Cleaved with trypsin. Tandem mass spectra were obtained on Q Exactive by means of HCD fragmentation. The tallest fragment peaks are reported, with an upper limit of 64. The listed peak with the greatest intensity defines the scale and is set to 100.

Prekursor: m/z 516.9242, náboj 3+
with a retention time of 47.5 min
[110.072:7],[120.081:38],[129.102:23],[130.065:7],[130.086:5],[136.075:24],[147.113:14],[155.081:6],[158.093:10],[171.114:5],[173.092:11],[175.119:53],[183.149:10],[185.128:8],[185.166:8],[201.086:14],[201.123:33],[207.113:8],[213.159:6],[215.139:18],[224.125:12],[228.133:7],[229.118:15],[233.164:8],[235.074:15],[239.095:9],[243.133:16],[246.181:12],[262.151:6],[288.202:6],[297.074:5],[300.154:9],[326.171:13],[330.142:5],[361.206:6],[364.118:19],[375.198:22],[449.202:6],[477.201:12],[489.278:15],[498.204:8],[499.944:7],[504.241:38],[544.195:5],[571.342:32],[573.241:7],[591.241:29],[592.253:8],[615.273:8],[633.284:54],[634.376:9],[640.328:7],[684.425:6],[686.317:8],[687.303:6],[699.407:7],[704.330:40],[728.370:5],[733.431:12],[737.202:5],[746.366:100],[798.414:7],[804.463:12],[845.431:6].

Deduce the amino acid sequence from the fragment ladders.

Precursor m/z 516.9242 at 3+ works out to 1547.751 Da neutral mass.

Reading from the C-terminal end, the y series starts at water plus a proton (19.018):
y1 175.119: +156.101 = R
y3 375.198: +200.079 = a gap that fits A + E (order open)
y4 504.241: +129.043 = E
y5 633.284: +129.043 = E
y6 746.366: +113.082 = L/I
y7 845.431: +99.065 = V
What remains between the final y ion and the whole peptide (MH+)? 703.33 = a gap, left open

Stepping through the b ions from the N-terminus, beginning from a proton (1.007):
b2 235.074: +234.067 = a gap that fits M(+15.99) + S (order open)
b3 364.118: +129.044 = E
b4 477.201: +113.083 = L/I
b5 591.241: +114.040 = N
b6 704.330: +113.089 = L/I

These steps get as far as <234.067>ELNLVLEE<200.079>R, leaving the gaps open. Leu and Ile weigh the same, so both are written L.

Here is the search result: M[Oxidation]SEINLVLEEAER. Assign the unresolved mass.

M[Oxidation]S accounts for the 234.067 gap (calc. 234.067).
AE accounts for the 200.079 gap (calc. 200.080).
Calculated mass 1547.750 Da; observed 1547.751 Da.

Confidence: very strong, 99%
Assignments: 158.093 y1-NH3, 173.092 int EA-CO, 175.119 y1, 185.166 int LV-CO, 201.086 int EA, 213.159 int LV, 215.139 int EI-CO, 228.133 int IN, 235.074 b2, 243.133 int EI, 364.118 b3, 375.198 y3, 449.202 a4, 477.201 b4, 504.241 y4, 591.241 b5, 615.273 y5-H2O, 633.284 y5, 640.328 b6-CH4SO, 686.317 b6-H2O, 687.303 b6-NH3, 704.330 b6, 746.366 y6, 845.431 y7